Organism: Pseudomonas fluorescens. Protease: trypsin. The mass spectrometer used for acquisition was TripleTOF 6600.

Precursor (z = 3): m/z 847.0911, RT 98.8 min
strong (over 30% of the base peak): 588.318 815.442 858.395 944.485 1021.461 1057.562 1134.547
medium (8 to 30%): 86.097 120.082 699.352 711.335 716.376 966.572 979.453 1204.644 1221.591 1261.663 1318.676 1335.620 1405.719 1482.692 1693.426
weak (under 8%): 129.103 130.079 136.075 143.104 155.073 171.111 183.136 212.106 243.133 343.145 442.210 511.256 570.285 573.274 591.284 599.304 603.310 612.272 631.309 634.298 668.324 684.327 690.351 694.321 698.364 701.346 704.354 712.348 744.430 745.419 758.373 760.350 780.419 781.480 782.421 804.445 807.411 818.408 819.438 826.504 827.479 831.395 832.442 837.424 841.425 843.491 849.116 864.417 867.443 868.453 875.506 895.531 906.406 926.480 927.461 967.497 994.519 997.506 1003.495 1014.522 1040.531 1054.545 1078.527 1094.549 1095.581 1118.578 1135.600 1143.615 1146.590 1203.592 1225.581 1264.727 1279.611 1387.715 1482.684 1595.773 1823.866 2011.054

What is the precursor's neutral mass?
The calculation (m/z − 1.00728) × 3 returns 2538.251 Da.

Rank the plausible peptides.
{"(pyro)-QGGEKEVFYISGGFLEVQPNMVK": 0.99}

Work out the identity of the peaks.
imm. L/I 86.097; imm. F 120.082; y1-H2O 129.103; imm. Y 136.075; internal LE 243.133; internal PNM 343.145; internal PNMV 442.210; internal FYIS 511.256; y5 588.318; b6 612.272; b13^2+ 668.324; y6-NH3 699.352; b7 711.335; y6 716.376; y7 815.442; y15-H2O^2+ 832.442; y15^2+ 841.425; b8 858.395; y8-H2O 926.480; y8-NH3 927.461; y8 944.485; b9 1021.461; y9-NH3 1040.531; y9 1057.562; b10 1134.547; b11-H2O 1203.592; y10 1204.644; b11 1221.591; y11 1261.663; y12 1318.676; b13 1335.620; y13-H2O 1387.715; y13 1405.719; b14 1482.692; b15 1595.773; b17 1823.866

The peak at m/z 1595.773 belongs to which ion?
The peak at m/z 1595.773 is assigned to b15, which represents the first 15 residues (QGGEKEVFYISGGFL), charge 1+.

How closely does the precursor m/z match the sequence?
theoretical_mz=847.0894; error=+2.0 ppm.

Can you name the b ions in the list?
b6, b7, b8, b9, b10, b11, b13, b14, b15 and b17.